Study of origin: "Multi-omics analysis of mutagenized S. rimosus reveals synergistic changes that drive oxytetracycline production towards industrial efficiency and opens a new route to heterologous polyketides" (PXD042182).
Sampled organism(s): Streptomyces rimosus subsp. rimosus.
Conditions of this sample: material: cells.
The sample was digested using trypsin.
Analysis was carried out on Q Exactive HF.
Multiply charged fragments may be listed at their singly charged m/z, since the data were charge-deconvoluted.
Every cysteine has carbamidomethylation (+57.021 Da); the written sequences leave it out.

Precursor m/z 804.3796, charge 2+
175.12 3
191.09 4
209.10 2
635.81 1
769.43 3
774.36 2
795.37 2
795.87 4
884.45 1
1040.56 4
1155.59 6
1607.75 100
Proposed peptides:
- AHEDDRDTSVAHVR (99%)
PTMs: none; Formula: C64H102N24O25; Bond coverage: 7 of 13; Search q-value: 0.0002; Source protein: asparagine synthase (glutamine-hydrolyzing) (asnO5, A0ABY3ZD70); Precursor neutral mass: 1606.745 Da
Annotated peaks: y1 175.12 | b2 209.10 | y11²⁺ 635.81 | y7 769.43 | p-H2O²⁺ 795.37 | p-NH3²⁺ 795.87 | y8 884.45 | y9 1040.56 | y10 1155.59 | p 1607.75